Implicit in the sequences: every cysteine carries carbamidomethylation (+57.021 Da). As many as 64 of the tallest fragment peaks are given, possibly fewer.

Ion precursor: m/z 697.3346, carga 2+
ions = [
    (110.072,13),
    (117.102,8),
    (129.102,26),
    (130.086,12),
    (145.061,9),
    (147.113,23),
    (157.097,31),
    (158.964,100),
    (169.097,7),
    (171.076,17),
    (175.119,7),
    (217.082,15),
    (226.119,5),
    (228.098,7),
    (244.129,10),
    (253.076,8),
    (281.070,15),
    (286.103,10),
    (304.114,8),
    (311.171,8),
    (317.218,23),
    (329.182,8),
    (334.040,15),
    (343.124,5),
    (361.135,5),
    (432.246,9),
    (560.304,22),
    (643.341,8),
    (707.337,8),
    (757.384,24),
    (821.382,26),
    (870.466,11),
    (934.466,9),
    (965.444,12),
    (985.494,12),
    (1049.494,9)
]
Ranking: {"VGSTDINM[Oxidation]GADGIK": "99%"}
PTMs: oxidation on M8
Formula: C56H96N16O23S
Precursor mass error: -0.6 ppm
Matched intensity: 54%
Bonds covered: 10 of 13
Observed mass: 1392.655 Da
Stretches of unproven order: V1-G2, G9-A10, G12-I13
Fragment assignments:
129.102	a2
130.086	y1-NH3
147.113	y1
157.097	b2
226.119	b3-H2O
244.129	b3
286.103	int STD-H2O
304.114	int STD
317.218	y3
361.135	int GSTD
432.246	y4
560.304	y6
643.341	y7-CH4SO
707.337	y7
757.384	y8-CH4SO
821.382	y8
870.466	y9-CH4SO
934.466	y9
985.494	y10-CH4SO
1049.494	y10

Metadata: Source species: Rattus norvegicus. Conditions of this sample: method: nanoLC-MS/MS, data-dependent acquisition, label-free. Enzyme used for proteolysis: trypsin.